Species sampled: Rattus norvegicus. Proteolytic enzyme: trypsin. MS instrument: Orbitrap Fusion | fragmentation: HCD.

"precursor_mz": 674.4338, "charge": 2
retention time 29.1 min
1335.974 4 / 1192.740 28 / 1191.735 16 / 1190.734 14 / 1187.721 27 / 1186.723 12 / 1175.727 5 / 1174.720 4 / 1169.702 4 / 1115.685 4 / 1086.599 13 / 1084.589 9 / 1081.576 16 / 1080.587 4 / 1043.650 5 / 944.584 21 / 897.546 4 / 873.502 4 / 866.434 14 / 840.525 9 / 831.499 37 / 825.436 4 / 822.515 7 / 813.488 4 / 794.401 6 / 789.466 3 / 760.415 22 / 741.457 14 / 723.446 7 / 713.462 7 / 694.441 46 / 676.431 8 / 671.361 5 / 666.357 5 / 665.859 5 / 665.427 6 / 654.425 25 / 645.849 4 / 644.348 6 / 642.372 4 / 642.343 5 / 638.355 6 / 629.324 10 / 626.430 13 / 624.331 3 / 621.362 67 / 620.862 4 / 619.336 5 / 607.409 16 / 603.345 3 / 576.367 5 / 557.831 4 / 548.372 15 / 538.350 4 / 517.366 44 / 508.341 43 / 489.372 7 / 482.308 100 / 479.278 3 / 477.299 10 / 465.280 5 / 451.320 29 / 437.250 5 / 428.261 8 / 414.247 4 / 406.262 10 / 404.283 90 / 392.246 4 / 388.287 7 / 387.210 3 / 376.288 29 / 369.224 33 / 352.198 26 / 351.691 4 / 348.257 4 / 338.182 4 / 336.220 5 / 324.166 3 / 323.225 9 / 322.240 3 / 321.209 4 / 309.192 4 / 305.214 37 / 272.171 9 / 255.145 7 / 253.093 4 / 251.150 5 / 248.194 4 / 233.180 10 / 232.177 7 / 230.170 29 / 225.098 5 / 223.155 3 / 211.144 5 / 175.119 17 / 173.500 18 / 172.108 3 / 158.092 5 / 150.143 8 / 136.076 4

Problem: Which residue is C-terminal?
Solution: It is lysine (K).

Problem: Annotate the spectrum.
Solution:
ion	m/z
b1	404.283
y4	694.441
b2	517.366
y2	508.341
y5	831.499
intact tag	305.214
a1	376.288
y1	451.320
b3	654.425
y6	944.584
y3	607.409
b4	741.457
a3	626.430
b5	840.525
y4-18	676.431
a2	489.372
a4	713.462
b5-18	822.515
b4-18	723.446
prec-18^2	665.427
int IHSV	437.250
b6	897.546
y5-18	813.488
int IHS	338.182
int HSV	324.166

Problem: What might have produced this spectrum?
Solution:
1) [TMTpro]-VIHSVGK[TMTpro] | 99%

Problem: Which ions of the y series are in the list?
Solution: y1, y2, y3, y4, y5 and y6.